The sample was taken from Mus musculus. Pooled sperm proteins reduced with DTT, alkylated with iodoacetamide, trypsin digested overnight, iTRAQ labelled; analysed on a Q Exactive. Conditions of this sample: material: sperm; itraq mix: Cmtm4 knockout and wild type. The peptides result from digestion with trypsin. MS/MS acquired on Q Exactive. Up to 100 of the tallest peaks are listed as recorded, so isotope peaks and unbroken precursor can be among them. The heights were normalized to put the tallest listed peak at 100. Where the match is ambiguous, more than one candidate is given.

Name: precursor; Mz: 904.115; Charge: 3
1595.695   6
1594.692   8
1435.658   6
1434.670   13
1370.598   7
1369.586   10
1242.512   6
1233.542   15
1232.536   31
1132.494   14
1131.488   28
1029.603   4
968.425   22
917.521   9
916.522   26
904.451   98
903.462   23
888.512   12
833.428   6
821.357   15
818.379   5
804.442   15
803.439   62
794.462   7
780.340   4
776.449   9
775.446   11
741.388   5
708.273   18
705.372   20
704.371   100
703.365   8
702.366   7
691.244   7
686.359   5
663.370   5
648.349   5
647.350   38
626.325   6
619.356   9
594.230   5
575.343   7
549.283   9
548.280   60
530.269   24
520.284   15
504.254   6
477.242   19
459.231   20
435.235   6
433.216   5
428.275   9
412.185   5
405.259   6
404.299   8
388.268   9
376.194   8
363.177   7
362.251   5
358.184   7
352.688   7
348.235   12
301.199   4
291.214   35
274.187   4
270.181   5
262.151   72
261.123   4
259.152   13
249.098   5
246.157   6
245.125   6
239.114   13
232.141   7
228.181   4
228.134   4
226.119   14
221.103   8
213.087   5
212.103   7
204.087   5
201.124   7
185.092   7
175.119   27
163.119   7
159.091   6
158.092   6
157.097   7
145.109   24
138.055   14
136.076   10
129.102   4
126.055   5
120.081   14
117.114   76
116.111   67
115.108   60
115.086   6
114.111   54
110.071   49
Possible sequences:
- [iTRAQ4plex]-SGSTAVGVLISPQHTYFINC[Carbamidomethyl]GDSR: 99%
PTMs: an iTRAQ 4-plex tag on the N-terminus and carbamidomethylation on C20
Chemical formula: C114[13C]3H184N33[15N]O38S
Theoretical neutral mass: 2709.3302 Da
Protein: Protein phosphatase 1A (Ppm1a, P49443)
Organism: Mus musculus
Observed mass: 2709.323 Da
Stretches of unproven order: G2-S3, S11-Q13, C20-D22
Fragment assignments:
imm(H) 110.071
reporter ion 114.111
reporter ion 115.108
reporter ion 116.111
reporter ion 117.114
imm(F) 120.081
internal-VG-CO 129.102
imm(Y) 136.076
intact tag 145.109
internal-VG 157.097
y1-NH3 158.092
y1 175.119
internal-SP 185.092
internal-IS 201.124
internal-HT-H2O 221.103
internal-PQ 226.119
internal-IN 228.134
b1 232.141
internal-HT 239.114
y2-NH3 245.125
y2 262.151
internal-GVL 270.181
b3-H2O 358.184
internal-PQH 363.177
b3 376.194
internal-TYF 412.185
b4-H2O 459.231
b4 477.242
a5 520.284
b5-H2O 530.269
b5 548.280
b5 iso1 549.283
y5 594.230
a6 619.356
b6 647.350
b6 iso1 648.349
b7-H2O 686.359
y6-NH3 691.244
b7 704.371
b7 iso1 705.372
y6 708.273
a8 775.446
a8 iso1 776.449
b8 803.439
b8 iso1 804.442
y7 821.357
b9 916.522
b9 iso1 917.521
y8 968.425
b10 1029.603
y9 1131.488
y9 iso1 1132.494
y10 1232.536
y10 iso1 1233.542
y11 1369.586
y11 iso1 1370.598